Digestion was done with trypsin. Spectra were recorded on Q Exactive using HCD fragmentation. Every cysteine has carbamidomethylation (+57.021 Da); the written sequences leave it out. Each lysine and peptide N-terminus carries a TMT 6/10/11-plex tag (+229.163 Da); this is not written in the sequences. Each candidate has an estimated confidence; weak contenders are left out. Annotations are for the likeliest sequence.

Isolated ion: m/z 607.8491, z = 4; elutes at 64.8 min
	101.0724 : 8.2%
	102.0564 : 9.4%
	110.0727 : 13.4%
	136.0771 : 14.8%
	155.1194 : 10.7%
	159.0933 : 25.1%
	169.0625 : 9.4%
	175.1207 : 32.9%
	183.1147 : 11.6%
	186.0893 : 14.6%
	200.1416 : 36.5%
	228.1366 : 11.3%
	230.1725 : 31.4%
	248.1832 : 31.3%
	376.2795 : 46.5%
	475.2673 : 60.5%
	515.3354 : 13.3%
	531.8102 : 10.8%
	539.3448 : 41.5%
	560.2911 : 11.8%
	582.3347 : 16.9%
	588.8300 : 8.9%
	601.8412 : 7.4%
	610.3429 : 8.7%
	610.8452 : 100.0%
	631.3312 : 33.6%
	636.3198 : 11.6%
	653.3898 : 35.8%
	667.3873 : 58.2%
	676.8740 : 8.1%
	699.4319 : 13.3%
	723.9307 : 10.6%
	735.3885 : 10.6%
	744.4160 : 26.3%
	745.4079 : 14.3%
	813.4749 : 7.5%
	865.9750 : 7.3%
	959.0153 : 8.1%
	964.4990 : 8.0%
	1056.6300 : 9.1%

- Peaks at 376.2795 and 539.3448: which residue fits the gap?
  Spacing 163.0653 -> tyrosine (Y), residue mass 163.0633.

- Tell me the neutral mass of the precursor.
  It comes to 2427.367 Da, via (m/z − 1.00728) × 4.

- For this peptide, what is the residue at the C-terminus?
  K, that is, lysine.

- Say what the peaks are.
  y1 +K at 376.2795 | y2 +Y at 539.3448 | b4++ at 475.2673 | b5++ +I at 531.8102 | b6++ +T at 582.3347 | b7++ +G at 610.8452 | b8++ +L at 667.3873 | b9++ +I at 723.9307 | y6-H2O at 964.4990 | b7-H2O++ at 601.8412 | internal-GQ at 186.0893 | Q immonium at 101.0724 | E immonium at 102.0564 | Y immonium at 136.0771 | whole tag at 230.1725

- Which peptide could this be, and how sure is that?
  * SKCDITGLIEGQEYK: 90%

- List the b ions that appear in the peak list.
  b4, b5, b6, b7, b8 and b9.

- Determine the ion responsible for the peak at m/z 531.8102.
  The signal at m/z 531.8102 is annotated b5++: the first 5 residues (SKCDI), charge 2+.

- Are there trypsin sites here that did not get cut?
  No cut occurred after K2, so the count is 1.

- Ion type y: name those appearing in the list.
  y1 and y2.